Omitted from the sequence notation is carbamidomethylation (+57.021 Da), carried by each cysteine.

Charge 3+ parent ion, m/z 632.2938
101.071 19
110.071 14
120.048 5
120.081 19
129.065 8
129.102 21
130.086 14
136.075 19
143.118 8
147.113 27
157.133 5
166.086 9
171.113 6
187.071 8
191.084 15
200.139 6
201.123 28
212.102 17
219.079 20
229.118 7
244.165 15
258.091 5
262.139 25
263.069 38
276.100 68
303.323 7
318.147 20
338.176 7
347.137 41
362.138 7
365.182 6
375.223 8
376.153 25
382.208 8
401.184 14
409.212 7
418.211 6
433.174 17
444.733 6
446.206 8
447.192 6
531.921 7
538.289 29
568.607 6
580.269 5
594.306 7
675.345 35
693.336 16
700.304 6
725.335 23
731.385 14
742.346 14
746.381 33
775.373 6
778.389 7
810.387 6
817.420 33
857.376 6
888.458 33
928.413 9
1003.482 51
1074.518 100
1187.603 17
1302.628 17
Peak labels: {"147.113": "y1", "262.139": "y2", "375.223": "y3", "538.289": "y4", "675.345": "y5", "338.176": "y5 2+", "746.381": "y6", "817.420": "y7", "409.212": "y7 2+", "888.458": "y8", "444.733": "y8 2+", "1003.482": "y9", "1074.518": "y10", "1187.603": "y11", "594.306": "y11 2+", "1302.628": "y12", "725.335": "y13 2+", "810.387": "y15 2+", "129.065": "b2", "276.100": "b3", "347.137": "b4", "446.206": "b5", "129.102": "y1-H2O", "130.086": "y1-NH3", "365.182": "y6-NH3 2+", "693.336": "y13-CH4SO 2+", "778.389": "y15-CH4SO 2+", "212.102": "b3-CH4SO", "258.091": "b3-H2O", "382.208": "b5-CH4SO", "101.071": "a2", "418.211": "a5", "143.118": "AV-CO internal", "171.113": "AV internal", "187.071": "AD internal", "191.084": "AM[+15.9949]-CO internal", "201.123": "DI-CO internal", "219.079": "AM[+15.9949] internal", "229.118": "DI internal", "263.069": "M[+15.9949]D internal", "318.147": "M[+15.9949]AV internal", "362.138": "VM[+15.9949]D internal", "376.153": "M[+15.9949]DI internal", "433.174": "AVM[+15.9949]D internal", "447.192": "M[+15.9949]DIA internal", "110.071": "imm(H)", "136.075": "imm(Y)"}
Candidate: GAM[+15.9949]AVM[+15.9949]DIADAAAHYLDK - 0.99
Mods: oxidation on M3 and oxidation on M6; Chemical formula: C80H127N21O28S2; Theoretical neutral mass: 1893.8601 Da; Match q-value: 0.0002; From protein: Flagellin (NAMH_1611, B9L6L0); Neutral mass: 1893.860 Da

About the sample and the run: Sampled organism(s): Nautilia sp. PV-1. Conditions of this sample: strain: PV-1; material: cells; genome: NZ_CP026530. Digestion was done with trypsin. Data acquired on Q Exactive HF.